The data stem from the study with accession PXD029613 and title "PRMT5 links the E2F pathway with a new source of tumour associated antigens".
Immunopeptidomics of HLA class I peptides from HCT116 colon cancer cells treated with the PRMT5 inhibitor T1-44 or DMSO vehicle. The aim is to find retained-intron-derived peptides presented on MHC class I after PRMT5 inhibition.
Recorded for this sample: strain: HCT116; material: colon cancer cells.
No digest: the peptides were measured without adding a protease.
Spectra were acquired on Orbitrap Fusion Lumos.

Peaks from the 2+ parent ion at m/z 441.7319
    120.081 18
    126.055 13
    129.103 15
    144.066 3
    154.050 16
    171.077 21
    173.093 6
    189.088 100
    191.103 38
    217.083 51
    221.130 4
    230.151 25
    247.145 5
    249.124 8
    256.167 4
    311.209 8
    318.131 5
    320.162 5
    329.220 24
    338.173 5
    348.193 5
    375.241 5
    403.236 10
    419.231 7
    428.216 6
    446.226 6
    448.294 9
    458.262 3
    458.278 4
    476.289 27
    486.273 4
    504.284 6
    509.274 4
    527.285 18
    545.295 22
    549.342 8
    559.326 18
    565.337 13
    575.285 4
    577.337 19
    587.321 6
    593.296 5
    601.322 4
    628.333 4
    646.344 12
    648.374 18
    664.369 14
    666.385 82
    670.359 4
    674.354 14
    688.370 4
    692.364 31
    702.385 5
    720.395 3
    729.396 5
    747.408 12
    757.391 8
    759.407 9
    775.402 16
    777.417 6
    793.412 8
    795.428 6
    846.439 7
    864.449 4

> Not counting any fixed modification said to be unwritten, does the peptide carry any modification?
None.

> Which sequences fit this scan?
SETKVFTA
How sure: firm, 99%

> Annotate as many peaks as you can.
120.08 imm(F); 173.09 y(2)-H2O; 189.09 a(2); 191.10 y(2); 217.08 b(2); 221.13 internal FT-CO; 230.15 internal TK; 247.15 internal VF; 249.12 internal FT; 311.21 internal TKV-H2O; 318.13 b(3); 320.16 y(3)-H2O; 329.22 internal TKV; 338.17 y(3); 348.19 internal VFT; 375.24 internal KVF; 419.23 y(4)-H2O; 428.22 b(4)-H2O; 446.23 b(4); 458.26 internal ETKV; 476.29 internal TKVF; 527.29 b(5)-H2O; 545.30 b(5); 565.34 y(5); 648.37 y(6)-H2O; 664.37 a(6); 666.39 y(6); 674.35 b(6)-H2O; 692.36 b(6); 775.40 b(7)-H2O; 777.42 y(7)-H2O; 793.41 b(7); 795.43 y(7)

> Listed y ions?
y2, y3, y5, y6 and y7.

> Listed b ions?
b2, b3, b4, b5, b6 and b7.